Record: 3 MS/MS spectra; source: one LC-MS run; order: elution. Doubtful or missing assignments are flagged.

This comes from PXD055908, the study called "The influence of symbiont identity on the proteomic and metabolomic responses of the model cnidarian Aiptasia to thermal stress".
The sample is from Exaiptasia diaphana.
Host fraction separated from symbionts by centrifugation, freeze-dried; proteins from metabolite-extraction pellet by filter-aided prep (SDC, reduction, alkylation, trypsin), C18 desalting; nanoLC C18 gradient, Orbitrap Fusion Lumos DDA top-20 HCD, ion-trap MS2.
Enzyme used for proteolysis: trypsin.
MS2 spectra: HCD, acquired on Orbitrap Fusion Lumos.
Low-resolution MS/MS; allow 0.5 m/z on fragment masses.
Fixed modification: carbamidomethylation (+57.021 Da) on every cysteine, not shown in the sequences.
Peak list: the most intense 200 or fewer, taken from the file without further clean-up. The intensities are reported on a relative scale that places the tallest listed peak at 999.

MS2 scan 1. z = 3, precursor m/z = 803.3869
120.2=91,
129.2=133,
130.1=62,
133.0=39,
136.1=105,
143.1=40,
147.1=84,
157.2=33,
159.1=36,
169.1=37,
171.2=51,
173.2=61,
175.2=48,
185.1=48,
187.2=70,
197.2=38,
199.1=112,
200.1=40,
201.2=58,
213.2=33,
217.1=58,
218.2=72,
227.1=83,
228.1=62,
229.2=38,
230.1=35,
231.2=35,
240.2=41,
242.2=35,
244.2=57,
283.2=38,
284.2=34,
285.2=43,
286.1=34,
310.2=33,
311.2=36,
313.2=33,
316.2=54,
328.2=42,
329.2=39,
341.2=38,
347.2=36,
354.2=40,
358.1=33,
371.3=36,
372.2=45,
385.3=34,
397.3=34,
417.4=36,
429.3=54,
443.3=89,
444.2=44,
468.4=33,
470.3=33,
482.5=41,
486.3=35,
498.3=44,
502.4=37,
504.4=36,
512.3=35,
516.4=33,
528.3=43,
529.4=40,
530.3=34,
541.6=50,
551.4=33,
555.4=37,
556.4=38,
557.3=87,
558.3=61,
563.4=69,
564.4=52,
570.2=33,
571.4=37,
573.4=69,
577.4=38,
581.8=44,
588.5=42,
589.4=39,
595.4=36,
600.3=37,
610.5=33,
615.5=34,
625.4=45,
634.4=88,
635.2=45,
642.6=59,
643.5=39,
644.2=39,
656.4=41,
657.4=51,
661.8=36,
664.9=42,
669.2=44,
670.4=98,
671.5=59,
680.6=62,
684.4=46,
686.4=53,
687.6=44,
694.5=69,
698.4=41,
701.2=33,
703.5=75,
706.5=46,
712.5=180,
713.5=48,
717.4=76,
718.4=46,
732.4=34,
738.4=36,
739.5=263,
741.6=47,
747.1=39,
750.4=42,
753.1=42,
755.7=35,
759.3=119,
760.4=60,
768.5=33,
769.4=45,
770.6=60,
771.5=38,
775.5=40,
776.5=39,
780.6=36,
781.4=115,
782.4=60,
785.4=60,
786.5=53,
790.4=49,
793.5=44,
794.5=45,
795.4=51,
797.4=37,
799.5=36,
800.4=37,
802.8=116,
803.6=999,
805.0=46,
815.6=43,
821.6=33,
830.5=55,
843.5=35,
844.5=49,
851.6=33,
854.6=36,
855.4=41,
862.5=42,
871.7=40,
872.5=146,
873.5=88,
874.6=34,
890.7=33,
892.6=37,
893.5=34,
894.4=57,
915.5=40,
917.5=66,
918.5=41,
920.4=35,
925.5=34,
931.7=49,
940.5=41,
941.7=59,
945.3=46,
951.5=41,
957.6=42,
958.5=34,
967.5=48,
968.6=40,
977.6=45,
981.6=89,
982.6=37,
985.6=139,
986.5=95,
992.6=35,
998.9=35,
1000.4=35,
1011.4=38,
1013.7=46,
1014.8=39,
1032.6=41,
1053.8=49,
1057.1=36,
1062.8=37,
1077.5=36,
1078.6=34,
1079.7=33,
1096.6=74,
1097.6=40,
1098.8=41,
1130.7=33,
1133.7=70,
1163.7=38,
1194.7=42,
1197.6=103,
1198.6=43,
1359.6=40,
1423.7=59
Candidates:
#1 SEVKEWILPETDSIM(+15.99)ASEEAK, 0.99
Mass error: -3.2 ppm
Cleavages seen: 14 of 20
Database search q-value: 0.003
Protein match: Reticulocalbin-3 (A0A913Y6S9)
Precursor neutral mass: 2407.139 Da
Stretches of unproven order: S1-E2, K4-E5, P9-E10, T11-D12, A16-E18
Peak annotations: y1-H2O = 129.2, y1 = 147.1, imm W = 159.1, b2-H2O = 199.1, b2 = 217.1, y2 = 218.2, b3 = 316.2, y3 = 347.2, b5 = 573.4, y6 = 634.4, y6 isotope = 635.2, y13^2 = 712.5, b6 = 759.3, b6 isotope = 760.4, y7 = 781.4, y7 isotope = 782.4, b7 = 872.5, b7 isotope = 873.5, y8 = 894.4, y9 = 981.6, y9 isotope = 982.6, b8 = 985.6, b8 isotope = 986.5, y11 = 1197.6, y11 isotope = 1198.6, y13 = 1423.7

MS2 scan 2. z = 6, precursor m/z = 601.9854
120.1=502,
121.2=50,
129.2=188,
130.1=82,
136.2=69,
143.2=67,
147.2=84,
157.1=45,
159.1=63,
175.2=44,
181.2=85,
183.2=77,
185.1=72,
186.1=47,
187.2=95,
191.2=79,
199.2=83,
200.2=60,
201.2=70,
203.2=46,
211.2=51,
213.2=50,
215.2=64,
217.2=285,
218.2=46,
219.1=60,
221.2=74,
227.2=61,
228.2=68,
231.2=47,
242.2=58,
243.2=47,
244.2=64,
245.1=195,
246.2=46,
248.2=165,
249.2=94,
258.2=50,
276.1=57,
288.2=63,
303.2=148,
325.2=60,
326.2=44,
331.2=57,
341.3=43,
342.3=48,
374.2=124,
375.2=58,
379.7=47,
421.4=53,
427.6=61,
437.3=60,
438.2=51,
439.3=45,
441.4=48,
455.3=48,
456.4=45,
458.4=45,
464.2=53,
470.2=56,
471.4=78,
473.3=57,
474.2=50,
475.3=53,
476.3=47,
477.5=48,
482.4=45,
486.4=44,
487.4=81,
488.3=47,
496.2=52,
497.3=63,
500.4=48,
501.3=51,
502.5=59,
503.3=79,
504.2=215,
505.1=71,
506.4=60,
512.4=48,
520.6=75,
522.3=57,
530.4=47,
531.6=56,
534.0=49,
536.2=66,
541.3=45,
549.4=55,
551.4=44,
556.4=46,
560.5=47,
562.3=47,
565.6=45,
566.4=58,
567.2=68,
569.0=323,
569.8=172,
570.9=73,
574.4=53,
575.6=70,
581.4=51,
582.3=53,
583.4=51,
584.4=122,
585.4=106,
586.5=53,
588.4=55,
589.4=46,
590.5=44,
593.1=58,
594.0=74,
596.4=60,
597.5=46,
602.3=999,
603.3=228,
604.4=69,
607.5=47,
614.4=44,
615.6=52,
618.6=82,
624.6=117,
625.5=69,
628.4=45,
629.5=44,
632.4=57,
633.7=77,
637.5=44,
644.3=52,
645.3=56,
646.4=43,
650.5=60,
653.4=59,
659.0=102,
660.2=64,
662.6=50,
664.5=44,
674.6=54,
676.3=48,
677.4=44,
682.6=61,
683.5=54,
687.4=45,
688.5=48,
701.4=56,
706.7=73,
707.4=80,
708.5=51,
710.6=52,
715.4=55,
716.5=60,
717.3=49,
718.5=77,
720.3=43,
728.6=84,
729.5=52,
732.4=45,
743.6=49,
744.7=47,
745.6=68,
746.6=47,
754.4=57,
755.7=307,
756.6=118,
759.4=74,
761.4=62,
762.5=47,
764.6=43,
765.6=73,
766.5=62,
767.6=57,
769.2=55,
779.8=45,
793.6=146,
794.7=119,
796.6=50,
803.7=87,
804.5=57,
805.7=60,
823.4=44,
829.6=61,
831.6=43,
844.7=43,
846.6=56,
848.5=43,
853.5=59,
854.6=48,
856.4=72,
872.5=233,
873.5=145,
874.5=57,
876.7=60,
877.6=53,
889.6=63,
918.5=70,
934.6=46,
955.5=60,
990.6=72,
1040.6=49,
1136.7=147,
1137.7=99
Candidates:
#1 DEPLNLKPNDKNTLSVAFTPFEPGEHKINITK, 0.99
Mass error: -1.2 ppm
Cleavages seen: 10 of 31
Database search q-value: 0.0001
Protein match: Calponin-homology (CH) domain-containing protein (A0A913WYH0)
Precursor neutral mass: 3605.869 Da
Stretches of unproven order: D1-E2, P3-L4, N5-T19, P20-E22, P23-E25, N29-I30
Peak annotations: imm F = 120.1, y1-H2O = 129.2, y1 = 147.2, a2 = 217.2, b2 = 245.1, y2 = 248.2, b4 = 455.3, y4 = 475.3, b10^2 or y10^2 = 569.0, y5 = 588.4, y6 = 716.5, y13^2 = 755.7, y7 = 853.5, y10 = 1136.7, y10 isotope = 1137.7

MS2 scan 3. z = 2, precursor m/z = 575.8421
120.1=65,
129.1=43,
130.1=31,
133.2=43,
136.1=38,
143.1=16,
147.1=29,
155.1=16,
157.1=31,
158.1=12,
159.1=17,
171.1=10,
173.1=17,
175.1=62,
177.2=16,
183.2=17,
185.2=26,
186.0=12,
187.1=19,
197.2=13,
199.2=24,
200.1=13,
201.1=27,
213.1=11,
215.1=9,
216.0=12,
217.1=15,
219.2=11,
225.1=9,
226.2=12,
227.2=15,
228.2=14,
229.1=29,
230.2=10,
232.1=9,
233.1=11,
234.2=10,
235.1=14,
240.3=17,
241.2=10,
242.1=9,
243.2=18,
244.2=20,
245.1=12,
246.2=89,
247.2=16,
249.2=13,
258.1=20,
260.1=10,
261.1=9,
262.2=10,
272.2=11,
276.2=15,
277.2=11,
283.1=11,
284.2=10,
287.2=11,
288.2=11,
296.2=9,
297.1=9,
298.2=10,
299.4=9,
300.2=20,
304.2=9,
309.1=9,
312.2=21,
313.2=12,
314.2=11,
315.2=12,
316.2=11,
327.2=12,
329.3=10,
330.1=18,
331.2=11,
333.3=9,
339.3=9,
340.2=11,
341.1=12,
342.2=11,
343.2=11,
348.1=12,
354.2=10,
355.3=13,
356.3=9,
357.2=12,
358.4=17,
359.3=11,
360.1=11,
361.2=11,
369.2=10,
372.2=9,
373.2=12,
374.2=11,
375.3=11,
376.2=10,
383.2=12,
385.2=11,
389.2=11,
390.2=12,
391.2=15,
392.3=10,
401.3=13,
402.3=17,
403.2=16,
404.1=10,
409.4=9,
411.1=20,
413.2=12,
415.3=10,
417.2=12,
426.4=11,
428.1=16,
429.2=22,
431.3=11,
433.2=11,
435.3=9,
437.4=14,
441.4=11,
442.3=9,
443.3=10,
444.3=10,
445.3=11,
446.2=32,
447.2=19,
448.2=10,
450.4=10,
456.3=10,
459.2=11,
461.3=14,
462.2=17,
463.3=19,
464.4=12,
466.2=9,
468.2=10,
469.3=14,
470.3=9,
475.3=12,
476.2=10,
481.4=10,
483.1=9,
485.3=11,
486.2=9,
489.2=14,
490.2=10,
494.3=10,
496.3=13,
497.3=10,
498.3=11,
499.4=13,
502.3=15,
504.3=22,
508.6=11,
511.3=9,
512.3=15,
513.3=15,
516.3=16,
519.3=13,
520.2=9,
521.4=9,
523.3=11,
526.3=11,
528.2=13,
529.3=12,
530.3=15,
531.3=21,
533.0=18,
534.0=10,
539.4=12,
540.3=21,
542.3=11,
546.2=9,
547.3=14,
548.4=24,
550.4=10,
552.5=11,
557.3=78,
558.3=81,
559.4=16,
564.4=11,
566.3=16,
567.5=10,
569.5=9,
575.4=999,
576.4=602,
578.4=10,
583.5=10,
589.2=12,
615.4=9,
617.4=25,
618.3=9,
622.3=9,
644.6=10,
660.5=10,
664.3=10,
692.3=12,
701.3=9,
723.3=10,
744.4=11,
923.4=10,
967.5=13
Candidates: no confident match
Precursor neutral mass: 1149.670 Da